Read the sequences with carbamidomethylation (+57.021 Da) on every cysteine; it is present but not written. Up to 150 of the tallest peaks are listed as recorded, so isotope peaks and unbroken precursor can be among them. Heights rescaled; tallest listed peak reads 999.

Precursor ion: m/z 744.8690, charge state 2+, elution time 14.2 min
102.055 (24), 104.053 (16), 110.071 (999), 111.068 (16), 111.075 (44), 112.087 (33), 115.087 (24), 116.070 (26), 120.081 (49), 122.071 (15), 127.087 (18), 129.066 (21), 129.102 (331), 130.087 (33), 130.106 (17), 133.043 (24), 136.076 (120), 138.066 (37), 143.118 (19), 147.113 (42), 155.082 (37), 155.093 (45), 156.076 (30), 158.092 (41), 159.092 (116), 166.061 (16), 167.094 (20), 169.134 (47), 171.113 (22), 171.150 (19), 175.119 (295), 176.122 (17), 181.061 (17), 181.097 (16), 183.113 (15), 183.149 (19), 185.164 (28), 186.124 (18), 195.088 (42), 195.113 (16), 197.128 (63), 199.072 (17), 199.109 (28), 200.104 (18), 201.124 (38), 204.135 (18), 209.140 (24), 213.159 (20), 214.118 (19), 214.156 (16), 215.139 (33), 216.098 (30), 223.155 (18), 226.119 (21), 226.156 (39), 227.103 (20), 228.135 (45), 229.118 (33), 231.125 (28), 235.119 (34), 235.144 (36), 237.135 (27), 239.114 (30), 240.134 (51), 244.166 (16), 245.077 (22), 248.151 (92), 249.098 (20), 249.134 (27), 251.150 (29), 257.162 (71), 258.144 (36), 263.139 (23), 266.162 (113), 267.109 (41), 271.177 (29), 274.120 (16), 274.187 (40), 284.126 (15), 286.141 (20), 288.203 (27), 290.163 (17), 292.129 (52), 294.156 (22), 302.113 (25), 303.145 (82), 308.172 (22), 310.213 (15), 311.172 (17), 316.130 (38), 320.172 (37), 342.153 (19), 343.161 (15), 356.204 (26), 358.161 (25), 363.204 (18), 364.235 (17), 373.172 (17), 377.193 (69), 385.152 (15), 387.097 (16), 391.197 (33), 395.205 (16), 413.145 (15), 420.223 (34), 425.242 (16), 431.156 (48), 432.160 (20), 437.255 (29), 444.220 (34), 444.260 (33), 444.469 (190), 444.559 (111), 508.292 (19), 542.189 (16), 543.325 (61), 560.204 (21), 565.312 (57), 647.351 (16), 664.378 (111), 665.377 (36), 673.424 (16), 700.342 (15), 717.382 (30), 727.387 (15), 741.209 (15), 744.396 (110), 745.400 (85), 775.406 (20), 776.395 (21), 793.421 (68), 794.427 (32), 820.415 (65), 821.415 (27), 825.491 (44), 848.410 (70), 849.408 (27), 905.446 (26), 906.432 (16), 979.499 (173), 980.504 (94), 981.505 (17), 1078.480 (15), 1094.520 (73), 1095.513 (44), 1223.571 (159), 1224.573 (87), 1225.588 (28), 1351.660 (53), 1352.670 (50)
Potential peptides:
- HKEDWEVGAYVR: 99%
Mods: none
Elemental formula: C67H97N19O20
Calculated mass: 1487.7157 Da
Explained intensity: 54%
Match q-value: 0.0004
Order not shown by the fragments: none
Ions assigned: 175.119 (y(1)); 274.187 (y(2)); 437.255 (y(3)); 508.292 (y(4)); 565.312 (y(5)); 664.378 (y(6)); 793.421 (y(7)); 979.499 (y(8)); 1094.520 (y(9)); 1223.571 (y(10)); 1351.660 (y(11)); 266.162 (b(2)); 395.205 (b(3)); 158.092 (y(1)-NH3); 257.162 (y(2)-NH3); 420.223 (y(3)-NH3); 647.351 (y(6)-NH3); 775.406 (y(7)-H2O); 776.395 (y(7)-NH3); 248.151 (b(2)-H2O); 249.134 (b(2)-NH3); 377.193 (b(3)-H2O); 129.066 (GA internal); 201.124 (EV-CO internal); 228.135 (VGA internal); 229.118 (EV internal); 235.144 (YV-CO internal); 240.134 (KE-H2O internal); 245.077 (ED internal); 258.144 (KE internal); 263.139 (YV internal); 274.120 (DW-CO internal); 286.141 (EVG internal); 292.129 (GAY internal); 302.113 (DW internal); 316.130 (WE internal); 373.172 (KED internal); 391.197 (VGAY internal); 413.145 (EDW-H2O internal); 431.156 (EDW internal); 102.055 (Imm-E); 110.071 (Imm-H); 112.087 (Imm-R-NH3); 136.076 (Imm-Y); 159.092 (Imm-W); 111.075 (Imm-H isotope); 176.122 (y(1) isotope); 432.160 (EDW internal isotope); 665.377 (y(6) isotope); 794.427 (y(7) isotope); 980.504 (y(8) isotope); 981.505 (y(8) 2nd isotope); 1224.573 (y(10) isotope); 1352.670 (y(11) isotope)

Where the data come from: Organisms in this study: Rattus norvegicus and Clonorchis sinensis. Proteome characterisation of adult Clonorchis sinensis liver flukes, a carcinogenic parasite, to find excretory-secretory products, tegument proteins and outer surface proteins. Three fractions were each analysed once: 6-h culture supernatant, sequentially extracted tegument, and surface-biotinylated proteins purified by streptavidin. Sample details: time: adult stage. Proteins were cut into peptides with trypsin. The peptides were measured on LTQ Orbitrap Elite.